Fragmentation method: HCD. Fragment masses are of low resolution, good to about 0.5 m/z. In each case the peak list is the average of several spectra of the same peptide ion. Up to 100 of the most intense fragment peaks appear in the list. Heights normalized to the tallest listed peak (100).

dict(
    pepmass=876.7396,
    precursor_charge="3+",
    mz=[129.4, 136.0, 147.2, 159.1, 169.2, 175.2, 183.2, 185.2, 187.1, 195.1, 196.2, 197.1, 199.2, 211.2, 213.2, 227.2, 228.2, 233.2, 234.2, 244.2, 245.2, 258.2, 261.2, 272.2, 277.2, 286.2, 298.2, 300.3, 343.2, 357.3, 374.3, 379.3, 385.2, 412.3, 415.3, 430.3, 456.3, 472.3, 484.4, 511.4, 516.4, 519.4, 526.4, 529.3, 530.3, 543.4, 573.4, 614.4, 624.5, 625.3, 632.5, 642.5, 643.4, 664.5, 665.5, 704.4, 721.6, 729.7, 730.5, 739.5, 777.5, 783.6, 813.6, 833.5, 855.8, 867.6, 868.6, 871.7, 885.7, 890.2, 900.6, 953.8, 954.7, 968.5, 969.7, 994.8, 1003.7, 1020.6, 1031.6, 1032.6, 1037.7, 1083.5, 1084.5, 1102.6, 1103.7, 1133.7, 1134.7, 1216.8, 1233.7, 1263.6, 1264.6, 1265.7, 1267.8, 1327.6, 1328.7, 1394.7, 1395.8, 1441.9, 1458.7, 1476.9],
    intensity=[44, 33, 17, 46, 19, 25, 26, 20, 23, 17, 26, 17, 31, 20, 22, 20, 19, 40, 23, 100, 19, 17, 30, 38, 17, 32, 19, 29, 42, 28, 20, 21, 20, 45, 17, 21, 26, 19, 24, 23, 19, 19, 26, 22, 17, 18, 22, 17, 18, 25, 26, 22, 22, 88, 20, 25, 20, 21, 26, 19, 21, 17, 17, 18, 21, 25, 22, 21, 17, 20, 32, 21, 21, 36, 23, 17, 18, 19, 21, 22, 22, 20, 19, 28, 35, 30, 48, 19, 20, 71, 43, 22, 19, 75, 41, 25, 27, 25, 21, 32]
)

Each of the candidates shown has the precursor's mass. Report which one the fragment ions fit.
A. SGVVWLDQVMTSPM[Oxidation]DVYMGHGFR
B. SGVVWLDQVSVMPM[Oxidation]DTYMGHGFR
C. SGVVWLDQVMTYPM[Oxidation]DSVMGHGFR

The answer is B.

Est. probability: 98%
Interpreted peaks:
imm. Y 136.0
imm. W 159.1
y(1) 175.2
b(3) 244.2
b(4) 343.2
y(3) 379.3
b(5)-H2O 511.4
y(4) 516.4
b(5) 529.3
y(5) 573.4
b(6) or b(12)-H2O++ 642.5
y(11)++ 664.5
y(6) 704.4
y(12)++ 729.7
b(7)-H2O 739.5
y(7) or b(8)-H2O 867.6
b(8) 885.7
y(8) 968.5
y(8) isotope 969.7
y(9) 1083.5
y(11) 1327.6
y(11) isotope 1328.7
y(12) 1458.7